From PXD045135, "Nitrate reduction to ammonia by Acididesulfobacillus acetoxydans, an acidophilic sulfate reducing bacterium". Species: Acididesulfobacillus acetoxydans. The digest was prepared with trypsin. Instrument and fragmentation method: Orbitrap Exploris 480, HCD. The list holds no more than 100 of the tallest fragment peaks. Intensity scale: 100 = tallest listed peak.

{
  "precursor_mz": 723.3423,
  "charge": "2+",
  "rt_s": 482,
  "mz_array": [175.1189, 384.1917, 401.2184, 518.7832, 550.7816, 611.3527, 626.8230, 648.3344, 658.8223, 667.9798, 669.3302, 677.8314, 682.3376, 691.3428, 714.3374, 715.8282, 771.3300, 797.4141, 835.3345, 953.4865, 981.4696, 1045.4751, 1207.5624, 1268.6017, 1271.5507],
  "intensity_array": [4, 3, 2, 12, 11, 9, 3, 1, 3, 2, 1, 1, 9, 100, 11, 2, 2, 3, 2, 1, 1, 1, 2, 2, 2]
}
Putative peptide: ETDM[Oxidation]RGEPLPER (high)
Modifications: oxidation on M4 | Mass error: +5.8 ppm | Cleavages seen: 6 of 11 | Protein match: 4Fe-4S ferredoxin, iron-sulphur binding, conserved site (DEACI_0673, A0A8S0WLJ0) | Taxon: Acididesulfobacillus acetoxydans
Fragment annotation:
  691.3428 prec-64^2
  518.7832 y9-64^2
  550.7816 y9^2
  714.3374 prec-18^2
  611.3527 y5
  175.1189 y1
  384.1917 y3-17
  658.8223 y11^2
  626.8230 y11-64^2
  797.4141 y7
  835.3345 b7
  401.2184 y3
  771.3300 b7-64
  1207.5624 b11-64
  1271.5507 b11
  981.4696 b9-64
  1045.4751 b9